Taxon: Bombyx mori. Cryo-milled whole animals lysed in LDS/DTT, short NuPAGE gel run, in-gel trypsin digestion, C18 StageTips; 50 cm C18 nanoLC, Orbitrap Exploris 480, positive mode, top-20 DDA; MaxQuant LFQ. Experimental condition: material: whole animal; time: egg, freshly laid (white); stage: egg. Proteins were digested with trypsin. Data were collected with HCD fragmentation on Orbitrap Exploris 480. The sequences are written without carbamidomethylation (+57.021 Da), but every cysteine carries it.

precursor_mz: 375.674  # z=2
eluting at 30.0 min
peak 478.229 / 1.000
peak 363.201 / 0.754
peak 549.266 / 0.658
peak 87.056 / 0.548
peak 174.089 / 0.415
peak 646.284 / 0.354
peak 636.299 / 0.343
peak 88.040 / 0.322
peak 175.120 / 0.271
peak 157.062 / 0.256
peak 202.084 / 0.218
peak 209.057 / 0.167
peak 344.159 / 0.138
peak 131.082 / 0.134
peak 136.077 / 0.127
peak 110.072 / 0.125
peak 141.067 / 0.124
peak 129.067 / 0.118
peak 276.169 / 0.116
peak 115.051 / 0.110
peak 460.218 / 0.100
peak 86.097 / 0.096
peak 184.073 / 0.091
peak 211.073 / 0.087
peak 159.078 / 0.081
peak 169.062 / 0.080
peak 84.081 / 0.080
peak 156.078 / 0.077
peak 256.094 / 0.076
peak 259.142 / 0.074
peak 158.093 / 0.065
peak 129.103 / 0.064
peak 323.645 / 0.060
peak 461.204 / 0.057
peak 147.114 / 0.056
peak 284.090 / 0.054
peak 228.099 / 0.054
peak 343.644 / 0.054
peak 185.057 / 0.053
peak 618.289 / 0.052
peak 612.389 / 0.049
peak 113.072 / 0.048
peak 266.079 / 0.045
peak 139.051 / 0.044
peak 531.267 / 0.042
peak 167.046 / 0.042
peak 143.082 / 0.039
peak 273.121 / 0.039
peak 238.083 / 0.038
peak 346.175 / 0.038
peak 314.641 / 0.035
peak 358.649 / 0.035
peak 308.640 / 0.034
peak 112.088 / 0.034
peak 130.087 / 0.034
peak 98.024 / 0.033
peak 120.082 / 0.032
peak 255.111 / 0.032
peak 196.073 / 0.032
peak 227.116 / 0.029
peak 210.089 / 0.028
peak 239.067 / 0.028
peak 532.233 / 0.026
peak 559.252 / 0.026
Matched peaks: 87.056 is a1, 88.040 is D immonium, 112.088 is R-NH3 immonium, 131.082 is int SA-CO, 141.067 is int SA-H2O, 158.093 is y1-NH3, 159.078 is int SA, 174.089 is a2, 175.120 is y1, 184.073 is b2-H2O, 185.057 is b2-NH3, 202.084 is b2, 255.111 is b3-H2O, 256.094 is b3-NH3, 259.142 is y2-NH3, 273.121 is b3, 276.169 is y2, 346.175 is y3-NH3, 363.201 is y3, 460.218 is y4-H2O, 461.204 is y4-NH3, 478.229 is y4, 549.266 is y5, 618.289 is y6-H2O, 636.299 is y6
Interpretation: NSADSTR
Estimated confidence: 99%
PTMs: none
Formula: C27H47N11O14
Theoretical neutral mass: 749.3304 Da
Share of listed intensity explained: 66%
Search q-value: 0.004
Measured neutral mass: 749.333 Da
Termini: one end was not made by the enzyme